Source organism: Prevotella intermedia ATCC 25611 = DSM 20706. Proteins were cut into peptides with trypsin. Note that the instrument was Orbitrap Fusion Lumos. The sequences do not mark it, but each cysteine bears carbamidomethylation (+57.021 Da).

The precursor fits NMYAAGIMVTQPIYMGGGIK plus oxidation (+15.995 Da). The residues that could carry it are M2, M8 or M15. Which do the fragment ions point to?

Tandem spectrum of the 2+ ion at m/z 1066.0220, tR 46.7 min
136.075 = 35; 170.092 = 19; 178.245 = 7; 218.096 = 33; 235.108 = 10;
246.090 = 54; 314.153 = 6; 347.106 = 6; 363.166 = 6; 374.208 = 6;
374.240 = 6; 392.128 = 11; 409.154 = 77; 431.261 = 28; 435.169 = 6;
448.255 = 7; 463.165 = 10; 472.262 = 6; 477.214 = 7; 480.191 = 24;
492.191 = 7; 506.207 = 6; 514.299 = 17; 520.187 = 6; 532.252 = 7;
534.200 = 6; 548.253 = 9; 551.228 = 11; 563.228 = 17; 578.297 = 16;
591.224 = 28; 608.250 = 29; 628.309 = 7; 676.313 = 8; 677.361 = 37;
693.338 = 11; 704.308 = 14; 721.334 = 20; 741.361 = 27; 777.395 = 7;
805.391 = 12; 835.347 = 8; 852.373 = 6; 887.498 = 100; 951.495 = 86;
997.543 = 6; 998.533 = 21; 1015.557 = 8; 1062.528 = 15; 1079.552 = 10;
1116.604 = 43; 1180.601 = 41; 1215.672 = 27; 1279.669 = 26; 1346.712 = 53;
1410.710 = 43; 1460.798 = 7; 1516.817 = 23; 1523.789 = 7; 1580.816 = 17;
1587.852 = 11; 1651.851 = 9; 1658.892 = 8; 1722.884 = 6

The modification is placed on M15, which gives NMYAAGIMVTQPIYM(+15.99)GGGIK. The observation of y_7 at 741.361, y_9 at 951.495 and y_11 at 1180.601 is consistent with M15 and inconsistent with M8. Checked against b_2 at 246.090, b_3 at 409.154 and y_9 at 951.495: M15 fits, no fit for M2.

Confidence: 0.99
Peak identities:
m/z 136.075: imm Y
m/z 218.096: a_2
m/z 235.108: YA internal
m/z 246.090: b_2
m/z 363.166: YAAG internal
m/z 374.208: PIY internal
m/z 374.240: y_4
m/z 392.128: b_3-17
m/z 409.154: b_3
m/z 431.261: y_5
m/z 463.165: b_4-17
m/z 480.191: b_4
m/z 514.299: y_6-64
m/z 534.200: b_5-17
m/z 551.228: b_5
m/z 578.297: y_6
m/z 591.224: b_6-17
m/z 608.250: b_6
m/z 677.361: y_7-64
m/z 693.338: a_7
m/z 704.308: b_7-17
m/z 721.334: b_7
m/z 741.361: y_7
m/z 835.347: b_8-17
m/z 852.373: b_8
m/z 887.498: y_9-64
m/z 951.495: y_9
m/z 1015.557: y_10-64
m/z 1062.528: y_10-17
m/z 1079.552: y_10
m/z 1116.604: y_11-64
m/z 1180.601: y_11
m/z 1215.672: y_12-64
m/z 1279.669: y_12
m/z 1346.712: y_13-64
m/z 1410.710: y_13
m/z 1516.817: y_15-64
m/z 1523.789: y_14
m/z 1580.816: y_15
m/z 1587.852: y_16-64
m/z 1651.851: y_16
m/z 1658.892: y_17-64
m/z 1722.884: y_17